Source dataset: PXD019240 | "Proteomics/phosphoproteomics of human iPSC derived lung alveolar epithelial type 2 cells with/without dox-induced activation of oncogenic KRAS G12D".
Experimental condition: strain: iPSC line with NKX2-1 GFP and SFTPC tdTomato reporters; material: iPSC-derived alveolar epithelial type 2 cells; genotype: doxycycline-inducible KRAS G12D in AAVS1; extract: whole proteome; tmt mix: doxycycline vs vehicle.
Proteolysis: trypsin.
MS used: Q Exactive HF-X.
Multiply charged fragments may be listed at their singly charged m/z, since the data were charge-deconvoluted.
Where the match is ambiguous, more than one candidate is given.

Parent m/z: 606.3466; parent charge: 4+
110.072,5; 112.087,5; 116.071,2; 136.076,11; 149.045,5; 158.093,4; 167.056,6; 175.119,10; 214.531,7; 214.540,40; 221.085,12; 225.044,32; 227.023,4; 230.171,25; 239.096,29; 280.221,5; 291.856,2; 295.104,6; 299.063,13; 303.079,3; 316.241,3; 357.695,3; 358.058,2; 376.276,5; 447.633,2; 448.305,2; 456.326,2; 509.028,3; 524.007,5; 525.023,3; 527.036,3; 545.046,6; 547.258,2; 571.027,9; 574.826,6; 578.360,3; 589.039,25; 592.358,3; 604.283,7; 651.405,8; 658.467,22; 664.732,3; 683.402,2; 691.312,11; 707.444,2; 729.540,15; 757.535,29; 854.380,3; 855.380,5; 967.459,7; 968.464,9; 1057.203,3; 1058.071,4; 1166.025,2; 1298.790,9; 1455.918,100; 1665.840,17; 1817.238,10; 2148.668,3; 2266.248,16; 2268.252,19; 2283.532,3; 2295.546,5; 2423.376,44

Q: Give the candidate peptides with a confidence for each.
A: [TMT6plex]-K[TMT6plex]AVPK[TMT6plex]EDIYSGGGGGGSR, 0.99

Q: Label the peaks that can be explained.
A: 112.087 imm R-NH3, 136.076 imm Y, 158.093 y1-NH3, 175.119 y1, 230.171 cleaved tag, 447.633 b6+++, 547.258 y7, 604.283 y8, 658.467 b2, 691.312 y9, 729.540 a3, 757.535 b3, 854.380 y10, 967.459 y11, 1455.918 b7, 1665.840 y15

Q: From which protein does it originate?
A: Heterogeneous nuclear ribonucleoprotein A0 (HNRNPA0, Q13151), residues 172 to 189.

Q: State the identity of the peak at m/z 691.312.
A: m/z 691.312 represents y9, namely the last 9 residues (SGGGGGGSR), charge 1+.

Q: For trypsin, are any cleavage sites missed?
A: Cleavage was missed after K1 and K5, for a total of 2.

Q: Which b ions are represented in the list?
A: b2, b3, b6 and b7.